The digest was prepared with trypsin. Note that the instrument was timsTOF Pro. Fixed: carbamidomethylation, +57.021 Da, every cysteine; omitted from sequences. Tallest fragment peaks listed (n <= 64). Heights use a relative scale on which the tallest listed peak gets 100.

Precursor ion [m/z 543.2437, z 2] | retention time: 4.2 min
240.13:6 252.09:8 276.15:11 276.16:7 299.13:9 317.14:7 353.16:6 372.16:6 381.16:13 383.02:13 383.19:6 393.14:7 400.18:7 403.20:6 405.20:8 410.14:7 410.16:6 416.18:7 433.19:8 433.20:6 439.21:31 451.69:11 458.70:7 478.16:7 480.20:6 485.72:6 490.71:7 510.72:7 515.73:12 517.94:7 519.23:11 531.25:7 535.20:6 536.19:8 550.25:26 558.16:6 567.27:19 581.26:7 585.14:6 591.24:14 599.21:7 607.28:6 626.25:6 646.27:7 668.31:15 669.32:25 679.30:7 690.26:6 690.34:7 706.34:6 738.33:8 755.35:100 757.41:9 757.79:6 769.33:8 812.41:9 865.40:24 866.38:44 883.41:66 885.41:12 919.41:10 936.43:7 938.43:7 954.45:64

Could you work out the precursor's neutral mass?
(m/z − 1.00728) × 2 = 1084.473 Da.

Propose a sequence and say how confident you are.
MAQSTQYEK
Confidence: 99%

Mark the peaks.
276.16: y2; 317.14: int(QST); 433.20: y7-H2O++; 439.21: y3; 480.20: int(STQY); 519.23: b5; 550.25: y4-NH3; 567.27: y4; 668.31: y5; 738.33: y6-NH3; 755.35: y6; 865.40: y7-H2O; 866.38: y7-NH3; 883.41: y7; 936.43: y8-H2O; 954.45: y8

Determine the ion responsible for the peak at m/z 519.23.
The ion b5 gives the peak at m/z 519.23; it corresponds to the first 5 residues (MAQST), charge 1+.

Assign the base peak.
The ion observed at m/z 755.35 is y6. It represents the last 6 residues (STQYEK), charge 1+.

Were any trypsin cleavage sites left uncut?
The peptide contains none.

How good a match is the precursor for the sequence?
Calculated m/z 543.2502 implies an error of -12.0 ppm.